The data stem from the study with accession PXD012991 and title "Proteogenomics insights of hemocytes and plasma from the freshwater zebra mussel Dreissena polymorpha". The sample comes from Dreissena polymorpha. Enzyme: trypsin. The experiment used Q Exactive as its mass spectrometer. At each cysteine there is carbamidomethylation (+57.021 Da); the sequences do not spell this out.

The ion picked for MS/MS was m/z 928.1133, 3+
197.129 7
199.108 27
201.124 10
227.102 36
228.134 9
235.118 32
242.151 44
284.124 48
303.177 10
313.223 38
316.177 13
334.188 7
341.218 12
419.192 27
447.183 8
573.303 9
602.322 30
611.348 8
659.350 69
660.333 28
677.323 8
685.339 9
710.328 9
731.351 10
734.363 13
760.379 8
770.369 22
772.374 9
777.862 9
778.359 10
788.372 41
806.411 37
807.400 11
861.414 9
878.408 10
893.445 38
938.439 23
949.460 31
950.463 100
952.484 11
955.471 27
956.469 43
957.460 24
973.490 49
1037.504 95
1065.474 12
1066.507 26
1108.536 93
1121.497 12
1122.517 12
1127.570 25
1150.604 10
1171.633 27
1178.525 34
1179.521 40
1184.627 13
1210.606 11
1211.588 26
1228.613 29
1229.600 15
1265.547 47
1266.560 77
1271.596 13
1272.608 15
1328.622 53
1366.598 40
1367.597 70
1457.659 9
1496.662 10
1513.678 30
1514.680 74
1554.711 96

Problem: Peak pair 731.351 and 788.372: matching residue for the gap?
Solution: The separation is 57.021, consistent with glycine (G) at residue mass 57.021.

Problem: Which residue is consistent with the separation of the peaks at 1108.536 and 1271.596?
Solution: It works out to 163.060, which fits tyrosine (Y) (residue mass 163.063).

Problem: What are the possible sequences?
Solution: HPVYYAGPAK[Carbamyl]TPEGYASGSFGPTTAGR, 90%

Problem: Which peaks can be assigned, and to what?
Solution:
- 950.463: y10
- 1554.711: y16
- 1037.504: y11
- 1108.536: y12
- 659.350: y7
- 1328.622: y14
- 284.124: int(PEG)
- 956.469: b9
- 788.372: b7
- 893.445: y9
- 806.411: y8
- 227.102: int(PE)
- 235.118: b2
- 949.460: y19 2+
- 602.322: y6
- 1228.613: b11
- 199.108: int(TP)
- 1211.588: b11-NH3
- 1127.570: b10
- 938.439: b9-H2O
- 770.369: b7-H2O
- 1272.608: y13 isotope
- 316.177: b3-H2O
- 1271.596: y13
- 1210.606: b11-H2O
- 303.177: y3
- 731.351: b6
- 778.359: y16 2+ isotope
- 777.862: y16 2+
- 1457.659: y15
- 760.379: a7
- 197.129: int(PV)
- 334.188: b3

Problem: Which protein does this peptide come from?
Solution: fumarate hydratase (DPMN_075402, A0A9D4BMM3), residues 447 to 473 (shared; other genes: 1).

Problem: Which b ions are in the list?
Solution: b2, b3, b6, b7, b9, b10 and b11.

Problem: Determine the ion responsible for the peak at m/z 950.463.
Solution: The ion y10 gives the peak at m/z 950.463; it corresponds to the last 10 residues (GSFGPTTAGR), charge 1+.